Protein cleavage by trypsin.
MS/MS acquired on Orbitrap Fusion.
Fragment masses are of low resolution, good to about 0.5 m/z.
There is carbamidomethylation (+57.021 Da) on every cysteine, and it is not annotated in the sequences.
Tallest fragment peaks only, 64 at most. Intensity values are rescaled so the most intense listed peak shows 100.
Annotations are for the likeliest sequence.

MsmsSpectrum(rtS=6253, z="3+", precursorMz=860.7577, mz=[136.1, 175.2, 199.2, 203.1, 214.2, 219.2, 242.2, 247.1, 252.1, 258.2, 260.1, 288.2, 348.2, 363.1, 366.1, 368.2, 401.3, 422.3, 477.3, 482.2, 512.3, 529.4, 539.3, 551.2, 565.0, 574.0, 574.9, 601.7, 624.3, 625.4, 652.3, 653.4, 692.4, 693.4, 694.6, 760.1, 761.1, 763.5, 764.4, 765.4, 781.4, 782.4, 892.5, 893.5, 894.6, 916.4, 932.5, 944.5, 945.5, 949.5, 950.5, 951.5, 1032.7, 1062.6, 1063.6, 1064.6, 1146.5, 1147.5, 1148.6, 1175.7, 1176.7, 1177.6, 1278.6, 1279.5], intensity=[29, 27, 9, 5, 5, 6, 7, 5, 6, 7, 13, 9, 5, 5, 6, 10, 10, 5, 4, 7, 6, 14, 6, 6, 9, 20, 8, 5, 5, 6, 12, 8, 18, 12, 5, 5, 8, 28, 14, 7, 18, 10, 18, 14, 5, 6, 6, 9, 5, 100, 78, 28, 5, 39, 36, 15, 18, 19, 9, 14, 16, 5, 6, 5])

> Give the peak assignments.
175.2 y1 +R, 288.2 y2 +L, 401.3 y3 +L, 529.4 y4 +Q, 692.4 y5 +Y, 763.5 y6 +A, 892.5 y7 +E, 949.5 y8 +G, 1062.6 y9 +I, 1175.7 y10 +L, 368.2 b3 +MVH, 482.2 b4 +N, 539.3 b5 +G, 652.3 b6 +I, 781.4 b7 +E, 944.5 b8 +Y, 1146.5 b10 +SD, 574.0 b10²⁺, 760.1 b13²⁺ +MQL, 1147.5 b20²⁺, 512.3 y4-NH3, 932.5 y8-NH3, 203.1 a2, 624.3 a6, 136.1 Y immonium, 764.4 y6 13C, 782.4 b7 13C, 945.5 b8 13C

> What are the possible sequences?
MVHNGIEYSDMQLIGEAYQLLR (almost certain, 99%)

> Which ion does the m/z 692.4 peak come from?
m/z: 692.4 | Ion: y5 | Description: the last 5 residues (YQLLR), charge 1+

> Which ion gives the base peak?
It is y8 at m/z 949.5: the last 8 residues (GEAYQLLR), charge 1+.

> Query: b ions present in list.
b3, b4, b5, b6, b7, b8, b10, b13 and b20.